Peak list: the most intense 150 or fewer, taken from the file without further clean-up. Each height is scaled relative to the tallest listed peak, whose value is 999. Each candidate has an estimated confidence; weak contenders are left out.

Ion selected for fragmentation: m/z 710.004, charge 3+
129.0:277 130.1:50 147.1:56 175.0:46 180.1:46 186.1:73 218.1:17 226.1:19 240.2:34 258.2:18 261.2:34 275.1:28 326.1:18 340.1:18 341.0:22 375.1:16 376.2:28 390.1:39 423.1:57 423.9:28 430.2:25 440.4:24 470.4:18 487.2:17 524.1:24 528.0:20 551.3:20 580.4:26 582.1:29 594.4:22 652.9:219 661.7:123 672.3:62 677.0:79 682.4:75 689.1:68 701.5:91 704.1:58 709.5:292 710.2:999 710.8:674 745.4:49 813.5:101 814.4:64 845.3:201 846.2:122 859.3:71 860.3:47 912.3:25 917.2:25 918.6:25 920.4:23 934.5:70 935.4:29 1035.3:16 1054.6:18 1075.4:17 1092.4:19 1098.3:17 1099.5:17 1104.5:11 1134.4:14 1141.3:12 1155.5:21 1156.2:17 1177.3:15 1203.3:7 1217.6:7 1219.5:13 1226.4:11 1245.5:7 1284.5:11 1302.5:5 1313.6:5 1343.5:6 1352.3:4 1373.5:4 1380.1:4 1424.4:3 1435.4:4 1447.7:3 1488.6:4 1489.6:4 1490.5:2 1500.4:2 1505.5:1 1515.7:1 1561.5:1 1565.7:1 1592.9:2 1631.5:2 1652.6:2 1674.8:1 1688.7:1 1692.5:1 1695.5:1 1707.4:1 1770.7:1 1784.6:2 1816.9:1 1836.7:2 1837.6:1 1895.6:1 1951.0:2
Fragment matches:
147.1 → y1
218.1 → y2
275.1 → y3
376.2 → y4
677.0 → y7
845.3 → y9
1245.5 → y14
1488.6 → y17
813.5 → y18²⁺
580.4 → y19³⁺
934.5 → y20²⁺
672.3 → y21³⁺
261.2 → b2
390.1 → b3
1098.3 → b11
1155.5 → b12
661.7 → b21³⁺
129.0 → y1-H2O
258.2 → y3-NH3
1284.5 → y15-H2O
918.6 → b19-H2O²⁺
912.3 → a9
704.1 → precursor-H2O³⁺
846.2 → y9 M+1
1489.6 → y17 M+1
Putative peptide: LM[+15.9949]ELHGEGGGTGKPAGDETGAK - confident
Modified residues: oxidation on M2
Calculated mass: 2126.9902 Da
Matched intensity: 29%
Bond coverage: 14 of 21
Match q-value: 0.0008
Organism: Xenopus laevis
Measured neutral mass: 2126.990 Da

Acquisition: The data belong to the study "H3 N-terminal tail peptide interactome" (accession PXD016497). Taxon: Xenopus laevis. Conditions of this sample: material: egg extract; extract: biotinylated H3.3 N-terminal tail peptide pull-down, streptavidin beads. Proteins were subjected to digestion with trypsin. Fragmentation was carried out by HCD, with Orbitrap Fusion as the instrument. Fragments were measured at unit resolution, so match them within 0.5 m/z.